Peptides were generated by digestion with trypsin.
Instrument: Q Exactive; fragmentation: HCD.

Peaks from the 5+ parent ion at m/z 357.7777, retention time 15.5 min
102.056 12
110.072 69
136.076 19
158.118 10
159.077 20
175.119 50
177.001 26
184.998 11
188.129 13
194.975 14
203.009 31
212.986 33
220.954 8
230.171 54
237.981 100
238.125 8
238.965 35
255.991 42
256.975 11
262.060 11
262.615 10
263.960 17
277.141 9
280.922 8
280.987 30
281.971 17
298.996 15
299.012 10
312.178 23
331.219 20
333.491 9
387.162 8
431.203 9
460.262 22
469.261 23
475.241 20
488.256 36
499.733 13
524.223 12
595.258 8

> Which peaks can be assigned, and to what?
175.119 → y1
312.178 → y2
475.241 → y3
238.125 → y3 2+
431.203 → y6 2+
499.733 → y7 2+
333.491 → y7 3+
488.256 → b2
331.219 → a1
460.262 → a2
387.162 → internal RDD
524.223 → internal HRDD
102.056 → imm. E
110.072 → imm. H
136.076 → imm. Y
230.171 → cleaved tag

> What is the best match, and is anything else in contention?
{"[+229.1629]-EEIDAHRDDYHR": 0.99}

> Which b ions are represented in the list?
b2.

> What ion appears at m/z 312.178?
m/z 312.178 represents y2, namely the last 2 residues (HR), charge 1+.

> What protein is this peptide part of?
Spectrin beta chain, erythrocytic (Sptb, P15508), residues 1100 to 1111.

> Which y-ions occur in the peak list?
y1, y2, y3, y6 and y7.